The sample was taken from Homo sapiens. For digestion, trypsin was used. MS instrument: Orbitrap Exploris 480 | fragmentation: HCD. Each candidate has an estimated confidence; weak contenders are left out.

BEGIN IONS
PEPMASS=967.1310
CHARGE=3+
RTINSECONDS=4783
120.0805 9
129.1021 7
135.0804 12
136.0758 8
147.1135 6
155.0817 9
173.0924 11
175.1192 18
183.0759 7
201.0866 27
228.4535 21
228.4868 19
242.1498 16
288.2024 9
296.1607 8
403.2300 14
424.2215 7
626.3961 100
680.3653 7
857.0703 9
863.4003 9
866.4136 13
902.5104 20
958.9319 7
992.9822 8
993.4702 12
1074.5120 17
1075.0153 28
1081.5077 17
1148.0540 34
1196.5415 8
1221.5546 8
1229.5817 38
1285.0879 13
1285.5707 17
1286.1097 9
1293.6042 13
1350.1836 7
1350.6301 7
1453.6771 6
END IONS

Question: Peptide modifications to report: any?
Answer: No, there is none to report.

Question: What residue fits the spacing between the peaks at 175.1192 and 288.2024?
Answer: For a gap of 113.0832, the match is leucine or isoleucine (L/I), with residue mass 113.0841.

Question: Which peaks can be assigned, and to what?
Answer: y1 +R 175.1192, y2 +L 288.2024, y5 +NMF 680.3653, y7 +GE 866.4136, y9 +SQ 1081.5077, y10 +D 1196.5415, y12 +EK 1453.6771, y16++ 992.9822, y17++ +Y 1074.5120, y18++ +F 1148.0540, y19++ +Y 1229.5817, y20++ +Q 1293.6042, b2 +EA 201.0866, y20-NH3++ 1285.0879, b2-H2O 183.0759, b3-H2O 296.1607, b4-H2O 424.2215, a2 173.0924, internal LQ 242.1498, F immonium 120.0805, Y immonium 136.0758, y17++ iso1 1075.0153

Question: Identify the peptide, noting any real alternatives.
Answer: EALQYFYFLRDEKDSQGENMFLR
Posterior probability: 99%
Close rivals: none found

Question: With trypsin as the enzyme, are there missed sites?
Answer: 2 missed: after R10 and K13.